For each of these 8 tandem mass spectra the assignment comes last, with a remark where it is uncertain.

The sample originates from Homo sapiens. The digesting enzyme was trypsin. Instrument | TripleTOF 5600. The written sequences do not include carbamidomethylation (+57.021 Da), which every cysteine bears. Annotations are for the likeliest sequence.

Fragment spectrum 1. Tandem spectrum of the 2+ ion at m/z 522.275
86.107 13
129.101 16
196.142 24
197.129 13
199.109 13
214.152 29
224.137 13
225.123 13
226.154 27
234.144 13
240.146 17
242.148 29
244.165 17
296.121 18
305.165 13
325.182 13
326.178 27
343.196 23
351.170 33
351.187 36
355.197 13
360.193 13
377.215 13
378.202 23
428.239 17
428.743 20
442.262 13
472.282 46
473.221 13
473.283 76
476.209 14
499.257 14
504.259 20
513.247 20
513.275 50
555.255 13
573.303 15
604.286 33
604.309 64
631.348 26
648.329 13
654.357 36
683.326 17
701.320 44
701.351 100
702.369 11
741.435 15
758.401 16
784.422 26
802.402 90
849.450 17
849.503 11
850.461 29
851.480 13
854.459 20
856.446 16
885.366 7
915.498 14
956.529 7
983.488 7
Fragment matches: 701.35 (y7), 802.40 (y8), 513.28 (parent-H2O++), 351.17 (y7++), 604.29 (y6), 214.15 (a2), 242.15 (b2), 343.20 (b3), 378.20 (y4), 683.33 (y7-H2O), 129.10 (y1-H2O), 325.18 (b3-H2O), 224.14 (b2-H2O), 225.12 (b2-NH3), 234.14 (y2), 360.19 (y4-H2O), 648.33 (b6-H2O)
Candidates:
1. QLTPPEGSSK: tentative
Neutral mass: 1042.535 Da

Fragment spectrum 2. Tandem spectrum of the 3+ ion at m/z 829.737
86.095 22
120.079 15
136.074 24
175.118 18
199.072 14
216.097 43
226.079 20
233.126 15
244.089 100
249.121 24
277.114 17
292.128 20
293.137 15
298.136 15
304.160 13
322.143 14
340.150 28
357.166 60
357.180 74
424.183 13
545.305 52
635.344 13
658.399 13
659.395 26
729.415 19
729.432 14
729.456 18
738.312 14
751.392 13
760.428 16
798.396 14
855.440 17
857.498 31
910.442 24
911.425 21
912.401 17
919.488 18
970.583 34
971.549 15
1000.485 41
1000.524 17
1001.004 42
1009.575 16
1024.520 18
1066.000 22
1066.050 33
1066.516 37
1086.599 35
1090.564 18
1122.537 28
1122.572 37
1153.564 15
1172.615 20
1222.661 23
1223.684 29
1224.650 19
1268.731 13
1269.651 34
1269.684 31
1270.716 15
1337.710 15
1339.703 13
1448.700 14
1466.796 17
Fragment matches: nothing assigned
Candidates: none found
Neutral mass: 2486.189 Da

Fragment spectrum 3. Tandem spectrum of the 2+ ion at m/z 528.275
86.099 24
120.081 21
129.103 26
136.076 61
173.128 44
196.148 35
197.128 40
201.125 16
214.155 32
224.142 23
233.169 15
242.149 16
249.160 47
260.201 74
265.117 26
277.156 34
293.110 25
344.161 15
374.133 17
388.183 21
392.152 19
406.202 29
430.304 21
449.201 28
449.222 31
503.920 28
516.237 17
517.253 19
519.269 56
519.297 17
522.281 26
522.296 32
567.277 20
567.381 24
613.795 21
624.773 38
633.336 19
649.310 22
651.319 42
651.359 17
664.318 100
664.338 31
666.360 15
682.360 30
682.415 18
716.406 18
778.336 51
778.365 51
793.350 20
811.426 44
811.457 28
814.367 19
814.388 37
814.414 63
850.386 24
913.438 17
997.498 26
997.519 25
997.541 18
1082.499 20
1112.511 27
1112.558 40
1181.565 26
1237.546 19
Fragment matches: 260.20 (y2), 136.08 (imm Y), 519.27 (parent-H2O++), 778.34 (b6-H2O), 814.39 (y6), 214.16 (a2), 522.30 (y4), 129.10 (y1-H2O), 86.10 (imm L/I), 224.14 (b2-H2O), 120.08 (imm F), 388.18 (b3-NH3), 633.34 (y5-H2O), 516.24 (b4-H2O), 242.15 (b2)
Candidates:
1. QLYEFDIK: speculative
Neutral mass: 1054.535 Da

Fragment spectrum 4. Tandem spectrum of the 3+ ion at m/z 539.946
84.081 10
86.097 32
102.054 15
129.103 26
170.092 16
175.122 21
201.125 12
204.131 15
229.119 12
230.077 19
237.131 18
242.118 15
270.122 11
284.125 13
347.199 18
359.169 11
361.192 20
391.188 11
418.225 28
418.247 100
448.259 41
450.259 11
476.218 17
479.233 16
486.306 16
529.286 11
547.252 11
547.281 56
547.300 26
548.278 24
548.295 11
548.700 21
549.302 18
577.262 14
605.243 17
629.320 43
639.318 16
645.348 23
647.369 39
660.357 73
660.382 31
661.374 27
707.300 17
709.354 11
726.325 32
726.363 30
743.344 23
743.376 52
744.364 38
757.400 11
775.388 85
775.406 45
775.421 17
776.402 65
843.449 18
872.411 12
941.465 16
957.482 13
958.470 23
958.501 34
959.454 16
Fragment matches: 775.39 (y6), 744.36 (b7), 86.10 (imm L/I), 726.36 (b7-H2O), 547.30 (y4), 175.12 (y1), 843.45 (b8), 957.48 (b9), 201.13 (b2), 391.19 (y3), 709.35 (y12++), 529.29 (y4-H2O)
Candidates:
1. TVTLDVDVNNRTDR: tentative
Neutral mass: 1616.816 Da

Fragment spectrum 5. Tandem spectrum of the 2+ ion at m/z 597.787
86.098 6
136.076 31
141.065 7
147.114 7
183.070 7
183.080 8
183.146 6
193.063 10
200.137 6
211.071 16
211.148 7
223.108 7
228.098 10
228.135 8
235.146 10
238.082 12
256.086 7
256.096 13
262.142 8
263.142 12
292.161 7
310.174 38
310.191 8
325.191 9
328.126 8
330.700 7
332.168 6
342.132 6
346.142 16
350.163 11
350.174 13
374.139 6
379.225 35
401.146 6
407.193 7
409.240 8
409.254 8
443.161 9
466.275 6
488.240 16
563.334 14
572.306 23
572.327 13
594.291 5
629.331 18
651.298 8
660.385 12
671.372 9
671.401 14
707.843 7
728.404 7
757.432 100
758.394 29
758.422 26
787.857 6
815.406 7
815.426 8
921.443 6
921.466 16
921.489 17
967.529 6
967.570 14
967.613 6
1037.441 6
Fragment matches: nothing assigned
Candidates: none found
Neutral mass: 1193.559 Da

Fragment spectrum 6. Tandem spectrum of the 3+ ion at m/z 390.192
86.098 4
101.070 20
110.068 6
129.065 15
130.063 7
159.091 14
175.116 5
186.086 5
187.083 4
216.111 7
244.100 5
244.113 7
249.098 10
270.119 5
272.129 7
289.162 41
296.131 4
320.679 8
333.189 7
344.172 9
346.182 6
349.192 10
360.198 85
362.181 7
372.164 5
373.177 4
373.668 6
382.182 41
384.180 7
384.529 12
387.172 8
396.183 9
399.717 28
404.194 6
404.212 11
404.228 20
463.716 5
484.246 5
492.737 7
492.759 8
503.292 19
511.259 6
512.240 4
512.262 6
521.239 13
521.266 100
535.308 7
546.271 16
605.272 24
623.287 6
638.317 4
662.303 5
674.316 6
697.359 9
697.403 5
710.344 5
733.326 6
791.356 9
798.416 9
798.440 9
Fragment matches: nothing assigned
Candidates: unknown
Neutral mass: 1167.554 Da

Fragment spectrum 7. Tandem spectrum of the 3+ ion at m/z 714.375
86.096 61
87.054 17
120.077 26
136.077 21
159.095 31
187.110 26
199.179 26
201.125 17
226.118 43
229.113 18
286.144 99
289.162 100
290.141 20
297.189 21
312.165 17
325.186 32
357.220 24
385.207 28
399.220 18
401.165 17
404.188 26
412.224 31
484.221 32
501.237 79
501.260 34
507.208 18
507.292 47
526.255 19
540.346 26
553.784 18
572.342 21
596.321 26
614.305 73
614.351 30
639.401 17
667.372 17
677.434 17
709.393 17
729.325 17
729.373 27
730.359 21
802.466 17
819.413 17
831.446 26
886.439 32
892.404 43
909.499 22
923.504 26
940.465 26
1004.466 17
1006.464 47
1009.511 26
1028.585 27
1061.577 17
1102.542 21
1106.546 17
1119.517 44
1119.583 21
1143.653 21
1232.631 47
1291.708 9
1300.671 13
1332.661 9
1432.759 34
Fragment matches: nothing assigned
Candidates: unidentified
Neutral mass: 2140.103 Da

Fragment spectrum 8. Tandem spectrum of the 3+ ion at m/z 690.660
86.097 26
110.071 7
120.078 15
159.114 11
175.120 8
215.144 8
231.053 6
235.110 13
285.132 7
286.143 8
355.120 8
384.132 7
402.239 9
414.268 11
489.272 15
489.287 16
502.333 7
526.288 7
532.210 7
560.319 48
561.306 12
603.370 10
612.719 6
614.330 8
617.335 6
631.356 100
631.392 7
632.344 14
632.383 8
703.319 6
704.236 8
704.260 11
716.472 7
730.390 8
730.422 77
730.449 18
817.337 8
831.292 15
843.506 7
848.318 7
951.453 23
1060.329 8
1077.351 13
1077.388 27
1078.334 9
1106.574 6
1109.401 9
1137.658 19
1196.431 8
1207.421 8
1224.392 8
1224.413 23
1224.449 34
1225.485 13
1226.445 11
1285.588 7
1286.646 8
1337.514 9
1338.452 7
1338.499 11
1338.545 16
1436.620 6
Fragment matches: nothing assigned
Candidates: no confident match
Neutral mass: 2068.958 Da